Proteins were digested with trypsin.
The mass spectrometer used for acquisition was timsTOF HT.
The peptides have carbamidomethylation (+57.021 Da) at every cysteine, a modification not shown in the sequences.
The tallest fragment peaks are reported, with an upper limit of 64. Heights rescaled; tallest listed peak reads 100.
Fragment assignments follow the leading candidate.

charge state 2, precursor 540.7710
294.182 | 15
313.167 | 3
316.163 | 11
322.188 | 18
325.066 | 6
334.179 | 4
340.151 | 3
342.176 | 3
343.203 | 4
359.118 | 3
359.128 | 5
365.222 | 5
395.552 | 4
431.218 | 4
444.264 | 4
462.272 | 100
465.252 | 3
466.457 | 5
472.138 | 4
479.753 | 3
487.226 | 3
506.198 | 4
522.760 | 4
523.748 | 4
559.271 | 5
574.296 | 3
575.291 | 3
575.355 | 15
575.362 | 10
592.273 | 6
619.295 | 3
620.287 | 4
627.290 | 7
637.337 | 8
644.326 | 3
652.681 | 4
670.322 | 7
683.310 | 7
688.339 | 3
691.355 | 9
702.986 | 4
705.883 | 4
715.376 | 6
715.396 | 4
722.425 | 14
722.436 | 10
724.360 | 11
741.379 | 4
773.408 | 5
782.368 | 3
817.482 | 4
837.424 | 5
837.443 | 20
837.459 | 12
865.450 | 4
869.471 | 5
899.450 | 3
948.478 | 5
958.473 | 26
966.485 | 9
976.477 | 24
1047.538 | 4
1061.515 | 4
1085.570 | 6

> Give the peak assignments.
294.18  y2
359.12  b3
365.22  y3
444.26  y4-H2O
462.27  y4
506.20  b4
575.36  y5
722.43  y6
837.44  y7
948.48  y8-H2O
966.49  y8

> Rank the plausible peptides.
NEDFLPAFK
Conf.: 99%
Also possible: -

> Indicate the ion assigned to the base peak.
The annotation at m/z 462.272 is y4, which stands for the last 4 residues (PAFK), charge 1+.